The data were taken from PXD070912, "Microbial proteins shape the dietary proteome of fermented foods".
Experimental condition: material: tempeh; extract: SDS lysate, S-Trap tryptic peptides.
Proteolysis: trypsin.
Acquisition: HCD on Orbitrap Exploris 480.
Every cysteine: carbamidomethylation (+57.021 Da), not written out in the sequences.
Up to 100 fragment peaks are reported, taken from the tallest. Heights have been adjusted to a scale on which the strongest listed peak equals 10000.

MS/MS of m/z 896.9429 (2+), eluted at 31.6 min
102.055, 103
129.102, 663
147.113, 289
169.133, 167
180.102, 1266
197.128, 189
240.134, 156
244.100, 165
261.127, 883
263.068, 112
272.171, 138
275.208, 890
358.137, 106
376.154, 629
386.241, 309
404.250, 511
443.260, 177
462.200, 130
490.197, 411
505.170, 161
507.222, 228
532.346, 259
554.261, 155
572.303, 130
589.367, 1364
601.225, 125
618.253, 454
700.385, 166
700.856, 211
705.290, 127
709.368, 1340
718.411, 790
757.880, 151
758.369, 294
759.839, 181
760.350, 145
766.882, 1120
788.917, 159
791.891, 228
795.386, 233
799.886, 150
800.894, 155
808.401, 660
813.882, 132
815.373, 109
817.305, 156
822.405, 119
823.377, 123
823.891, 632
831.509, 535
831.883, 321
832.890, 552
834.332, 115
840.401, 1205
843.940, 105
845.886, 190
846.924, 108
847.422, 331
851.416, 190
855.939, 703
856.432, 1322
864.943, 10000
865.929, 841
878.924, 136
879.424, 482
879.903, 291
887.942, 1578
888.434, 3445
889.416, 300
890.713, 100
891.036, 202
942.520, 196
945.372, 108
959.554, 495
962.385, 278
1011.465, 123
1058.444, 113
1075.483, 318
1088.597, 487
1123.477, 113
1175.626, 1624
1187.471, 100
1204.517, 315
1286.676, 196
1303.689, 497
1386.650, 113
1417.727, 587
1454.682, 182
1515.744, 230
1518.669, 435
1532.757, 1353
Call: IM[Oxidation]DNQSEQLEGKEKK 99%
Modifications: oxidation on M2
Chemical formula: C73H125N21O29S
Error: +2.2 ppm
Backbone bonds with an ion: 14 of 14
Peak assignments: immonium E (102.055), y1-18 (129.102), y1 (147.113), b2-64 (197.128), b2 (261.127), M[Oxidation]D internal (263.068), y2 (275.208), DNQ internal (358.137), b3 (376.154), y3-18 (386.241), y3 (404.250), GKEK internal (443.260), a4 (462.200), b4 (490.197), M[Oxidation]DNQ internal (505.170), y4 (532.346), b5-64 (554.261), y5 (589.367), b5-17 (601.225), b5 (618.253), y12-17^2 (700.856), b6 (705.290), y12^2 (709.368), y6 (718.411), y13-18^2 (757.880), y13-17^2 (758.369), b13^2 (759.839), y13^2 (766.882), y14-64^2 (808.401), b14-17^2 (815.373), b7-17 (817.305), b14^2 (823.891), y14-17^2 (831.883), b7 (834.332), y14^2 (840.401), p-64^2 (864.943), p-18^2 (887.942), p-17^2 (888.434), y8-17 (942.520), b8-17 (945.372), y8 (959.554), b8 (962.385), b9-17 (1058.444), b9 (1075.483), y9 (1088.597), y10 (1175.626), b10 (1204.517), y11 (1303.689), y12 (1417.727), b13-64 (1454.682), y13-17 (1515.744), b13 (1518.669), y13 (1532.757)